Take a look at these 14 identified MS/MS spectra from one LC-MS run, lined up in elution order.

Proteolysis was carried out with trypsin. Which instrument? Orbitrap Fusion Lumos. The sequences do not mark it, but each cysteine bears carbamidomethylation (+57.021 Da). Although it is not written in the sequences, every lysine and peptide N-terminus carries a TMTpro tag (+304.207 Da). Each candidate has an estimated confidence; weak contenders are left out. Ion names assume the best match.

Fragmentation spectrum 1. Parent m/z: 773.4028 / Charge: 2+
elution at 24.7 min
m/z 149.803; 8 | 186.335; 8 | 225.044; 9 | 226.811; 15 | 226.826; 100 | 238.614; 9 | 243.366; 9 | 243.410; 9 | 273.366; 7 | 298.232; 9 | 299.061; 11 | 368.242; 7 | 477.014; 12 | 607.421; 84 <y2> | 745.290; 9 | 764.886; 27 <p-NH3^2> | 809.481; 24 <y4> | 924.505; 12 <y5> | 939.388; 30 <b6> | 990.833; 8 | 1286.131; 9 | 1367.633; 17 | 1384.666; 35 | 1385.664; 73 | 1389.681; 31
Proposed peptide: SDDDSDKR (90%)

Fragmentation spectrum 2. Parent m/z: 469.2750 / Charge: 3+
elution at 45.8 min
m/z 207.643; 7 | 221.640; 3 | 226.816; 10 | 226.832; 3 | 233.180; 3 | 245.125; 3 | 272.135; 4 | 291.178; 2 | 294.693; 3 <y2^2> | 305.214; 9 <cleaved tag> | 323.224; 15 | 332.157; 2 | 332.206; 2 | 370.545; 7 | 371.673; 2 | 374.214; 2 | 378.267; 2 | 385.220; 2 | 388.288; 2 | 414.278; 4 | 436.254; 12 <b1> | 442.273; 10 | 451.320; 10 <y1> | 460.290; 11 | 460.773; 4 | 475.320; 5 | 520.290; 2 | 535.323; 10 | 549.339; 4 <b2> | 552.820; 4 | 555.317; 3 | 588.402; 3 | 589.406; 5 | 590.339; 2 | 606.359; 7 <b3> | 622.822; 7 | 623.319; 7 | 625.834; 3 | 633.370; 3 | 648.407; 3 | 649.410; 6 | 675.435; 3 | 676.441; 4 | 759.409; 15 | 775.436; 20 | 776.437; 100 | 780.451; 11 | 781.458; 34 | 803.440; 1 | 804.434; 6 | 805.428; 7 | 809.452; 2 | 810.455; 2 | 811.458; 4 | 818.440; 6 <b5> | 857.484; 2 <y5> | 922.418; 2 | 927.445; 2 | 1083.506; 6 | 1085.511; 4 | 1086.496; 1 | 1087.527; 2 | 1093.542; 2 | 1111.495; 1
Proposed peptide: MIGPDHK (90%)

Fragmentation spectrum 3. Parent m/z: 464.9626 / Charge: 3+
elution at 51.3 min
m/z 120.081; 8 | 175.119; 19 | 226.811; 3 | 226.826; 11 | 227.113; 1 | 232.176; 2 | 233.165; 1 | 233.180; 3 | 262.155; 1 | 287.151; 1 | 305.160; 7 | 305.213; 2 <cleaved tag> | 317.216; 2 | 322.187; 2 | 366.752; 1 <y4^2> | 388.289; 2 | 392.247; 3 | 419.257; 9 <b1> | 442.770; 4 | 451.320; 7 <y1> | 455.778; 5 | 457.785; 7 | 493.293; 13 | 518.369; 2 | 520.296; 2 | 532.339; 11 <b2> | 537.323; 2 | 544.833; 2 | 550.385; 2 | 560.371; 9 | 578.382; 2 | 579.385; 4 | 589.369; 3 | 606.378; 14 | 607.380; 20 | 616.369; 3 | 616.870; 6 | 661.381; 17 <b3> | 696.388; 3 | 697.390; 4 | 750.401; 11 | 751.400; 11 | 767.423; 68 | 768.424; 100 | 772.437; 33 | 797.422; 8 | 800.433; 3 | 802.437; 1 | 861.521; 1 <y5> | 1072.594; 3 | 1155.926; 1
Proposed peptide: NLEALPK (85%)

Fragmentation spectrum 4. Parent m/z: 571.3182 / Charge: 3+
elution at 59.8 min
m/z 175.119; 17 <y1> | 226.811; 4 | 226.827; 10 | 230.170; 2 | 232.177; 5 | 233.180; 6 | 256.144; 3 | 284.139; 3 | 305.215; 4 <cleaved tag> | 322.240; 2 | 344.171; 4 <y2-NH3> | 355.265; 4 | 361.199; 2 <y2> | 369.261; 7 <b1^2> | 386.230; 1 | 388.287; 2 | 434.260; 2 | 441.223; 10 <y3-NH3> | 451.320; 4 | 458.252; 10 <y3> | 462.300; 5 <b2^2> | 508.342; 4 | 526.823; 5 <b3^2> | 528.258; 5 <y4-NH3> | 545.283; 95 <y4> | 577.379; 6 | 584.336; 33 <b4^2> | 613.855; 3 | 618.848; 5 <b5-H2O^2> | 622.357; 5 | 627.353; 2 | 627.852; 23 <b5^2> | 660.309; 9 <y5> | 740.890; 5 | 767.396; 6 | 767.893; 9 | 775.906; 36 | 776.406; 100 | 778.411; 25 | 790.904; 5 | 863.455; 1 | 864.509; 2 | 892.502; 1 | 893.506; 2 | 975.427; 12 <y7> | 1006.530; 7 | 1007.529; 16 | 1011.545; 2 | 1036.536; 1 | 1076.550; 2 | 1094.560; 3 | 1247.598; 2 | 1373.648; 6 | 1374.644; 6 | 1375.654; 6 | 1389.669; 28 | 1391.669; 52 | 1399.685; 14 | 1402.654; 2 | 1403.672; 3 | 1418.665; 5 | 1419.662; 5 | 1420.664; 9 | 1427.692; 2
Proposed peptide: KWEDSPWR (99%)

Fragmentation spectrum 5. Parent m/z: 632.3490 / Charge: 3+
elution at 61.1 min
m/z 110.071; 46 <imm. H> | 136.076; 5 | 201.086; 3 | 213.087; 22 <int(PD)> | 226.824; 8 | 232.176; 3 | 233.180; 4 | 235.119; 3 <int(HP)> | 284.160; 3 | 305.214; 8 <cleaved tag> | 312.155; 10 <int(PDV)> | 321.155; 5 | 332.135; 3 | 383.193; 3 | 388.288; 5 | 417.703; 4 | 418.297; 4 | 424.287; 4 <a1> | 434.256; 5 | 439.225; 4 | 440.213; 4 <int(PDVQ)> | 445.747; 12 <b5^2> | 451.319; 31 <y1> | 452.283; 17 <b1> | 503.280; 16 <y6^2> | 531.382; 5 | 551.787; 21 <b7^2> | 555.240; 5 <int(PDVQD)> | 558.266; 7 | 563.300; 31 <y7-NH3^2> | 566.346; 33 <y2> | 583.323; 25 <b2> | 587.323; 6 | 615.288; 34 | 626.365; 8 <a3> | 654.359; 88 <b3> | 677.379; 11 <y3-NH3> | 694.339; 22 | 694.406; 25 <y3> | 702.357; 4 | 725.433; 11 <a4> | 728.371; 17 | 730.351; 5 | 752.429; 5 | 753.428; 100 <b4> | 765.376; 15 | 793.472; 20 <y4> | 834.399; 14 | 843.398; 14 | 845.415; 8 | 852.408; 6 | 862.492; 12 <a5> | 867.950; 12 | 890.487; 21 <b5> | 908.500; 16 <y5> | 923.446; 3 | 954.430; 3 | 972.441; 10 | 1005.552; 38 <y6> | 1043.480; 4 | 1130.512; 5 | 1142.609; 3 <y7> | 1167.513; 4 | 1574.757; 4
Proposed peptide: FMAVHPDVQDK (99%)
Further peaks fit a co-eluting peptide: EEMASAEDLGGYYR, charge 3, m/z 632.30; its peaks: 558.266 y4, 615.288 y5, 694.339 b3, 728.371 y6, 765.376 b4, 843.398 y7, 852.408 b5, 923.446 b6, 972.441 y8, 1043.480 y9, 1130.512 y10, 1167.513 b8

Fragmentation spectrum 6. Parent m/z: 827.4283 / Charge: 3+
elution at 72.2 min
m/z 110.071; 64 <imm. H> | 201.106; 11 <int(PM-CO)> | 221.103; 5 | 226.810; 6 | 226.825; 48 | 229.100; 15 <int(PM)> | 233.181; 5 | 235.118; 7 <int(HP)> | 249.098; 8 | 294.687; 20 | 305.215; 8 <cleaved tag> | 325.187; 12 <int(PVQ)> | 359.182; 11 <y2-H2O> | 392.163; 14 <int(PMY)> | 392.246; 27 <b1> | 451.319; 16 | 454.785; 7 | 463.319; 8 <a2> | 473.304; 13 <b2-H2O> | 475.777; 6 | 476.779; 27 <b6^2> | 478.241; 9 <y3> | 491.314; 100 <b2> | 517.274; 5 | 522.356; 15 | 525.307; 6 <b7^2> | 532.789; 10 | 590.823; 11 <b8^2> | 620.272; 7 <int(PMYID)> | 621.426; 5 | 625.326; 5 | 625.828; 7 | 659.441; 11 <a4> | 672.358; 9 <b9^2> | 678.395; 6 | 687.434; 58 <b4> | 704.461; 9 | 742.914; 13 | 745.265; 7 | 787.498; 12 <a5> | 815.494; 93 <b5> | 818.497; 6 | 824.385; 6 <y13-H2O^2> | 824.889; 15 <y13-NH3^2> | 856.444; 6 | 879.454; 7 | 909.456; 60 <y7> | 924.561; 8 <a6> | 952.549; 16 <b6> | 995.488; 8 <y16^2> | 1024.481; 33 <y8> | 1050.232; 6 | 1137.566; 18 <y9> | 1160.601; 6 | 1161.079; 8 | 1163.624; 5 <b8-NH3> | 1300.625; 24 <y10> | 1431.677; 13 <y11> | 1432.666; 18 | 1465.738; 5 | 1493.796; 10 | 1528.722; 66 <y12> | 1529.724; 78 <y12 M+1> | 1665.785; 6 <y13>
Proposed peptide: SVPVQHPMYIDGQFVTW(+15.99)R (99%)

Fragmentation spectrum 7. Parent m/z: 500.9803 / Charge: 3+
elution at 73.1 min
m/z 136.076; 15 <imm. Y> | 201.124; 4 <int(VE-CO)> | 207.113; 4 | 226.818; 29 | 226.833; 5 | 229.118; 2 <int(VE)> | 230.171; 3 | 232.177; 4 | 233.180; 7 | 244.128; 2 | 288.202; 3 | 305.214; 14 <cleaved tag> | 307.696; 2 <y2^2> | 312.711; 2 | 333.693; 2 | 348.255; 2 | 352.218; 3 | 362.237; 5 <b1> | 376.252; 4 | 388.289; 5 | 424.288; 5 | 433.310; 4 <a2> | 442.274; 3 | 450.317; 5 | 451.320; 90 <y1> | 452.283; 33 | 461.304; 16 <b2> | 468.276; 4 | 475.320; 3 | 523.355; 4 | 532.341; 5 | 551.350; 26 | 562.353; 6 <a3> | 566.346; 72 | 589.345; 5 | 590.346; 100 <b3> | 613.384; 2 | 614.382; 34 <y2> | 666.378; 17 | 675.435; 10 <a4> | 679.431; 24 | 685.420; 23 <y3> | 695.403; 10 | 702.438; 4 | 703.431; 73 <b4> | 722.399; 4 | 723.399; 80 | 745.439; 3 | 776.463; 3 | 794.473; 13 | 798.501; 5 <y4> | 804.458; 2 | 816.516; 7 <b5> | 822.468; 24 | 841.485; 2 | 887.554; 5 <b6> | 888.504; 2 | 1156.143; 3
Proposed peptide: GVEILAYK (99%)

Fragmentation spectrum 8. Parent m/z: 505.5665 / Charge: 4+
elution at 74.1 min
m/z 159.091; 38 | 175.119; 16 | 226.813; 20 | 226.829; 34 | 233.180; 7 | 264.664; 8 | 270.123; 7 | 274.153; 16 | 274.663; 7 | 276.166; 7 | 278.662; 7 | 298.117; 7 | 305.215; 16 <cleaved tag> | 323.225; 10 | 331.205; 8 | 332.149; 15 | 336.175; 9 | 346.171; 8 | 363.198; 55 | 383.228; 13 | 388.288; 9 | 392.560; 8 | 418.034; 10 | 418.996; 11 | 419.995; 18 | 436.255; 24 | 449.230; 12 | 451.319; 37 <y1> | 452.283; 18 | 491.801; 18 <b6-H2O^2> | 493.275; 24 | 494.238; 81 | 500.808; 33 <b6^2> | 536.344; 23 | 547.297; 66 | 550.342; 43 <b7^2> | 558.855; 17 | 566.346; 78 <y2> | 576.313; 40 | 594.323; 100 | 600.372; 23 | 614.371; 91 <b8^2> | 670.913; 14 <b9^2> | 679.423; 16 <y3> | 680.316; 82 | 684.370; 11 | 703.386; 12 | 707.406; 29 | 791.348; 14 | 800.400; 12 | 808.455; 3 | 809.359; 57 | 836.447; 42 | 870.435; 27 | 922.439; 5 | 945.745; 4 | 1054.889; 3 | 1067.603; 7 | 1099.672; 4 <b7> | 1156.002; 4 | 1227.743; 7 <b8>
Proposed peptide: ERPVLTVQLLDK (99%)
Further peaks fit a co-eluting peptide: MGTIEWMSTR, charge 3, m/z 505.93; its peaks: 175.119 y1, 276.166 y2, 363.198 y3, 493.275 b2, 494.238 y4, 594.323 b3, 680.316 y5, 707.406 b4, 809.359 y6, 836.447 b5, 922.439 y7

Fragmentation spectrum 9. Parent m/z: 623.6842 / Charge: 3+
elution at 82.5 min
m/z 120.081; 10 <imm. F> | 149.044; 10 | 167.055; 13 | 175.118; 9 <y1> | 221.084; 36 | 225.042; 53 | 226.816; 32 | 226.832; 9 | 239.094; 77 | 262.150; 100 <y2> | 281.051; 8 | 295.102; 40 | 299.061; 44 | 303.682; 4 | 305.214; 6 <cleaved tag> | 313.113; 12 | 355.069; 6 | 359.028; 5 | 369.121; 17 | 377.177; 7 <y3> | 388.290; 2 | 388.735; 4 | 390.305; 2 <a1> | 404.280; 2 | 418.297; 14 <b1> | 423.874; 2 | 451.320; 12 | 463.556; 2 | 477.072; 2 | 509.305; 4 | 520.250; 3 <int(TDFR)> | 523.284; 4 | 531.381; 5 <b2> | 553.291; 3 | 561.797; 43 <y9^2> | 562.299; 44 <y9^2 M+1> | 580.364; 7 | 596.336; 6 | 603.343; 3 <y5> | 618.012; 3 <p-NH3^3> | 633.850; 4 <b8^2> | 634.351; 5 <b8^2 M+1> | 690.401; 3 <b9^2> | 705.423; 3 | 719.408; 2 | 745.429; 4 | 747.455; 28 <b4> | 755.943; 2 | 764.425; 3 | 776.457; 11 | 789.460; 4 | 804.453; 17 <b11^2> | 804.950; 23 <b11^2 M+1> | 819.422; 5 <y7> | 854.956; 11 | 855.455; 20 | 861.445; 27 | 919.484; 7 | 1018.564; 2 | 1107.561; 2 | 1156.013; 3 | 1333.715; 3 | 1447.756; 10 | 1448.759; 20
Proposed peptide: LLTDFRSELLDSR (99%)

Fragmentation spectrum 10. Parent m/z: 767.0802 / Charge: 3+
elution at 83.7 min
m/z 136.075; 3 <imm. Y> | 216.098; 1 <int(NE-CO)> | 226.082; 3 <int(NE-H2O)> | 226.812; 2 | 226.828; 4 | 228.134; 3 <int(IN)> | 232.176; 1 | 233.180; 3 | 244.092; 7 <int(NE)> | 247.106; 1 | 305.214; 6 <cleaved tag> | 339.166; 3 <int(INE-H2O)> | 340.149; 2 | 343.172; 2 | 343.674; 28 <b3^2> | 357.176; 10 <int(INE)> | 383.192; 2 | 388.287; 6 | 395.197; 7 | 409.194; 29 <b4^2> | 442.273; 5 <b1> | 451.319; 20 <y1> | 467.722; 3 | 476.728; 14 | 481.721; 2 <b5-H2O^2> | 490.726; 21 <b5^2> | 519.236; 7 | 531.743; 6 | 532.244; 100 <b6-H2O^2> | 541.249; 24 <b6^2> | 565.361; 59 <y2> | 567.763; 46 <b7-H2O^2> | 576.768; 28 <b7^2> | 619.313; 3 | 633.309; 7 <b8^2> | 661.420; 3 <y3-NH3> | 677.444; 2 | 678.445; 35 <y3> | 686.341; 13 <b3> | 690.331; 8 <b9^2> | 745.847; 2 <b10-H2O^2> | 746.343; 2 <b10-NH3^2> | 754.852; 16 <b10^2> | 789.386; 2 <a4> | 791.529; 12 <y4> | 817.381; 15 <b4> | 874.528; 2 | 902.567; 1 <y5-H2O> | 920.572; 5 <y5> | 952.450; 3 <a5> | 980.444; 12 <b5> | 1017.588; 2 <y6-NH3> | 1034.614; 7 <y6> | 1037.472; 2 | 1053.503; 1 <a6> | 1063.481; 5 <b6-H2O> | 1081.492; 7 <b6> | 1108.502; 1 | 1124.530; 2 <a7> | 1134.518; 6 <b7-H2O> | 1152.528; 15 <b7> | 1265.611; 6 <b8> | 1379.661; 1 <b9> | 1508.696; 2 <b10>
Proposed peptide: HEDMYTAINELINK (99%)

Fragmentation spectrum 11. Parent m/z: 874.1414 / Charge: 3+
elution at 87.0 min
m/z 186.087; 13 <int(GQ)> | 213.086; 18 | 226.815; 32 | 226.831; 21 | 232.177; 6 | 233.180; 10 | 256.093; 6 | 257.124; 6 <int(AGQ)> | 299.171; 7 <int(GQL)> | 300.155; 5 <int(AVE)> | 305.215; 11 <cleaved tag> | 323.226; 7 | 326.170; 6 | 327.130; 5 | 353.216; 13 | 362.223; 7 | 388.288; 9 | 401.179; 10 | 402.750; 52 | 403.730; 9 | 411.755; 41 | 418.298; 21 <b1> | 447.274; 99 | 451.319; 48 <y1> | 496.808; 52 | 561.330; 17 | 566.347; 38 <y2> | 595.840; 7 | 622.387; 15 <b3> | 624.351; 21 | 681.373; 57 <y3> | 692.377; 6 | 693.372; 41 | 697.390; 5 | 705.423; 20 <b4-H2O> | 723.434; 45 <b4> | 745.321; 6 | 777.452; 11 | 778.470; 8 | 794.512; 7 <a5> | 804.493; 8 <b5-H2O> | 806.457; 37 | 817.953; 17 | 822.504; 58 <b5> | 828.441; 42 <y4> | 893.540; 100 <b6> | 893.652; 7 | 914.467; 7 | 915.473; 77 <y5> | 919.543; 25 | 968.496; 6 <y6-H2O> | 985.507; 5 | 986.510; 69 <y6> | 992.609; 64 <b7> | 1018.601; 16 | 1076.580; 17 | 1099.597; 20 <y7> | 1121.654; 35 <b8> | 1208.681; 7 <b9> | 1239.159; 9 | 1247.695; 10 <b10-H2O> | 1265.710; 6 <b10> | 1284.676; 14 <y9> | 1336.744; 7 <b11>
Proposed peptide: LGFTVAVESGAGQLASFDDK (99%)

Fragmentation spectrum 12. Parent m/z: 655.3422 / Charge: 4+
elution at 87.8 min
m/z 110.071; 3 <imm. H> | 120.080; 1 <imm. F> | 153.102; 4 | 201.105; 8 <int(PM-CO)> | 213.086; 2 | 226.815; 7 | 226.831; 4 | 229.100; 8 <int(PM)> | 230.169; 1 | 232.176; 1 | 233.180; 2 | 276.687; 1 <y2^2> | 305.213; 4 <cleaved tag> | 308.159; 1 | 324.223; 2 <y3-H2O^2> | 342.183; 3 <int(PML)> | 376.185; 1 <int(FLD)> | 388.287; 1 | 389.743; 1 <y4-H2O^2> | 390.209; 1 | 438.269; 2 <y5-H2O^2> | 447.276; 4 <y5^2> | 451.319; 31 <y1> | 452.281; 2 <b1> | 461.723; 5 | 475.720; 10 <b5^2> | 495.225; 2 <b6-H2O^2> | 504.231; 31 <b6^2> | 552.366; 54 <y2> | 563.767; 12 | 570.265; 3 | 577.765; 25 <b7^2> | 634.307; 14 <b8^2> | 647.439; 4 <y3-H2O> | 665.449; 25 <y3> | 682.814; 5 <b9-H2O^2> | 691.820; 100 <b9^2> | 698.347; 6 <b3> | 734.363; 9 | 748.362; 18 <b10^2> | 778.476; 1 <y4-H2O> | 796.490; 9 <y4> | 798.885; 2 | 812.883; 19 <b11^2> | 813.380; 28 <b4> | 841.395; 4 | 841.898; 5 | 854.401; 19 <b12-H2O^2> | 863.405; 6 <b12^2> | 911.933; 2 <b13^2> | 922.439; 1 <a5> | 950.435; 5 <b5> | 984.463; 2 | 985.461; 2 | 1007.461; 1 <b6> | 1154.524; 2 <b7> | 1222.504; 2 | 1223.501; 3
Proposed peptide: FMDDHGFLDIETPMLTK (99%)

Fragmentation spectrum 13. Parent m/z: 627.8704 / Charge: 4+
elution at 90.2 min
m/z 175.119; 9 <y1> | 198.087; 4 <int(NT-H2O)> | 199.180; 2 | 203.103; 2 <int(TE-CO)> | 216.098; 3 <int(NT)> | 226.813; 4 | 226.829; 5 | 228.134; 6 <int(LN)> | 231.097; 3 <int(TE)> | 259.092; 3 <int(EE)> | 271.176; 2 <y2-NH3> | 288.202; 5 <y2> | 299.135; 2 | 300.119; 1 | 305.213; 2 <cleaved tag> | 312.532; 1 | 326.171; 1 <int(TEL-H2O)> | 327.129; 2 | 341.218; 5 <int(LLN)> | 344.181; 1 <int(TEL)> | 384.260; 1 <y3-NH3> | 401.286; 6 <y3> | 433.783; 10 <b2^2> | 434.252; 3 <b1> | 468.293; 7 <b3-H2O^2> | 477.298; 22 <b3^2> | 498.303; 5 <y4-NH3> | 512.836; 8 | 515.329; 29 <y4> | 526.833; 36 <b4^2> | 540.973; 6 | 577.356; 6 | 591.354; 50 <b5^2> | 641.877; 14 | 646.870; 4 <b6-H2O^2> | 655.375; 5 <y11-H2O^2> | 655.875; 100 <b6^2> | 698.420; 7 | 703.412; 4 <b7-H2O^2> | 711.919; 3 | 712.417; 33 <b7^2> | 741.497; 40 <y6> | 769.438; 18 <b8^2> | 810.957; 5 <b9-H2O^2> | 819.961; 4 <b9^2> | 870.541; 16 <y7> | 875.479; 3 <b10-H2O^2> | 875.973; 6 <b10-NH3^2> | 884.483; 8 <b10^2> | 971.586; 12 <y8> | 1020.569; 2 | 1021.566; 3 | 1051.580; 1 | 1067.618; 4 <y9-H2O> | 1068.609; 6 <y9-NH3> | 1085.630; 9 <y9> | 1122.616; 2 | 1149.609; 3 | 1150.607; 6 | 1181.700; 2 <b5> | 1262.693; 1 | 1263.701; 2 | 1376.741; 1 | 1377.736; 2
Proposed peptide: EKSVEELNTELLNLLR (99%)

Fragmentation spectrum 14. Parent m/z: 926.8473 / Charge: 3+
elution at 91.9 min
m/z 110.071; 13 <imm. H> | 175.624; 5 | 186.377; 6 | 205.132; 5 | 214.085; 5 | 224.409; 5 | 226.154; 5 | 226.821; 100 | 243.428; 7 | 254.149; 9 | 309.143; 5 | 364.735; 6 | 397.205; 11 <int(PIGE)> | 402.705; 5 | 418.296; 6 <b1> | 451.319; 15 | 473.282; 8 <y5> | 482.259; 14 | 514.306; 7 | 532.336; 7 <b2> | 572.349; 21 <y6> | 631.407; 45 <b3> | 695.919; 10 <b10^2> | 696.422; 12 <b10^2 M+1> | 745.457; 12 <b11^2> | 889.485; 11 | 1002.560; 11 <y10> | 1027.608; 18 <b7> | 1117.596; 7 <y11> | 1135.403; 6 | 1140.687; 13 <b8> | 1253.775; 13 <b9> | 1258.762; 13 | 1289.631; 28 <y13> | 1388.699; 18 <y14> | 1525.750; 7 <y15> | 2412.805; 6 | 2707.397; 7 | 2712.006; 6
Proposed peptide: LNVPIGEILHVGDDLTTDVGGAIR (99%)